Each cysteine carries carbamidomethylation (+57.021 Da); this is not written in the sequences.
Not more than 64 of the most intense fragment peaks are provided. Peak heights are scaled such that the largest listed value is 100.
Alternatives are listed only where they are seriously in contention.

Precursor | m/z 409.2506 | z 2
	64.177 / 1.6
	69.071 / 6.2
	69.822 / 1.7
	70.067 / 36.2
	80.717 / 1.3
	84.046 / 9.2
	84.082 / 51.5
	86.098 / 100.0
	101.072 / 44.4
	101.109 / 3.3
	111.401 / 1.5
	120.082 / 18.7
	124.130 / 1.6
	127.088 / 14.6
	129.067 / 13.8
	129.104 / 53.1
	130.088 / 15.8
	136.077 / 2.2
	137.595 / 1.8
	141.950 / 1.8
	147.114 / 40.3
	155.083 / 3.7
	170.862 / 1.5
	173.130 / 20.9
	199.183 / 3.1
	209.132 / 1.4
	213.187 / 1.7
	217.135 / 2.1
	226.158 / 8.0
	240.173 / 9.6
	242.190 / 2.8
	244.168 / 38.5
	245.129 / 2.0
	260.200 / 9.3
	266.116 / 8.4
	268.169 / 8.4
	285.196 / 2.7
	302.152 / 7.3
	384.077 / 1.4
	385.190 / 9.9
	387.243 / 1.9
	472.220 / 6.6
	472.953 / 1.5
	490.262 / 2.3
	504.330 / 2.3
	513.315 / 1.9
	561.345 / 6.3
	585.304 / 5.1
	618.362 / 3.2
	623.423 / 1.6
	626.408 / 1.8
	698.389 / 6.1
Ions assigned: 147.114 (y1), 260.200 (y2), 618.362 (y5), 129.104 (y1-H2O), 130.088 (y1-NH3), 242.190 (y2-H2O), 101.109 (a1), 84.082 (imm. K-NH3), 86.098 (imm. L/I)
Best hit: KAVCVLK (very strong)
Modifications: only the fixed ones; Calculated monoisotopic mass: 816.4891 Da; Mass error: -3.1 ppm; Explained intensity: 46%; Precursor neutral mass: 816.487 Da

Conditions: In terms of species, the sample is from Borreliella burgdorferi. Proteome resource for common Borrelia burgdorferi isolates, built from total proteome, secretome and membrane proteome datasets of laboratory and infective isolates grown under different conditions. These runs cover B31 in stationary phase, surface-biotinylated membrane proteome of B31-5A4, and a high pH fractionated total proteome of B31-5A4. Conditions of this sample: strain: B31; time: stationary phase; method: Q Exactive.